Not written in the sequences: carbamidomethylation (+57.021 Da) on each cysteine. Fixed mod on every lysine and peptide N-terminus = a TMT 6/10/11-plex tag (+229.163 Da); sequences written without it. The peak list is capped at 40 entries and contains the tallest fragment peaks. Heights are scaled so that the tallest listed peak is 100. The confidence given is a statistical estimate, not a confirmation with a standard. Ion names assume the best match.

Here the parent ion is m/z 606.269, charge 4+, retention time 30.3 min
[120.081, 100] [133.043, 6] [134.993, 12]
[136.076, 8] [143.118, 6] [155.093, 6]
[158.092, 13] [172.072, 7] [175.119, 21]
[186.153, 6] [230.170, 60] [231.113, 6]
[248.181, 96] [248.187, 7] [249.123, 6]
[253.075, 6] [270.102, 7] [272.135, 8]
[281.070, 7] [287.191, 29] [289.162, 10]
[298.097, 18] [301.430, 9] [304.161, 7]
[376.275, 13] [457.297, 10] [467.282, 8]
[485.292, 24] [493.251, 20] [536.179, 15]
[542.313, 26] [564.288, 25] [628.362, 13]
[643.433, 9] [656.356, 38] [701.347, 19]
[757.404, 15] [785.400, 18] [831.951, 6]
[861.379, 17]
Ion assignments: 175.119 [y1 +R], 289.162 [y3 +GG], 493.251 [y5 +GF], 564.288 [y6 +A], 701.347 [y7 +H], 861.379 [y8 +C], 158.092 [y1-NH3], 272.135 [y3-NH3], 120.081 [Imm-F], 133.043 [Imm-C(cam)], 230.170 [intact tag]
Interpretation: PTCNEFTGQCHCHAGFGGR
Probability correct: 90%
PTMs: only the fixed ones
Elemental formula: C97[13C]4H149N32[15N]O31S3
Cleavages seen: 6 of 18
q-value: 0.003
Source protein: Laminin subunit beta-2 (Lamb2, Q61292)
Position in protein: 1106-1124
Measured neutral mass: 2421.047 Da
Termini: one end was not made by the enzyme
Residues the ladder does not order: P1-H11, G15-F16

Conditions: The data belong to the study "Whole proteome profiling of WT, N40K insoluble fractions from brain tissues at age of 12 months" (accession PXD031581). The sample originates from Mus musculus. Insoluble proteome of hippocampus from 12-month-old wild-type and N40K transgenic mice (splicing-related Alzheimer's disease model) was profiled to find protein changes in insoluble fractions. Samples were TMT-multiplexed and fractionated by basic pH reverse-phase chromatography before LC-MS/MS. Experimental condition: run type: fraction series; material: hippocampus; time: 12 months of age; extract: RIPA-insoluble fraction (8 M urea, 2% SDS); tmt mix: wild type and N40K transgenic; fraction: 29. Protease for the digest: trypsin. Tandem mass spectra were obtained on Q Exactive HF by means of HCD fragmentation.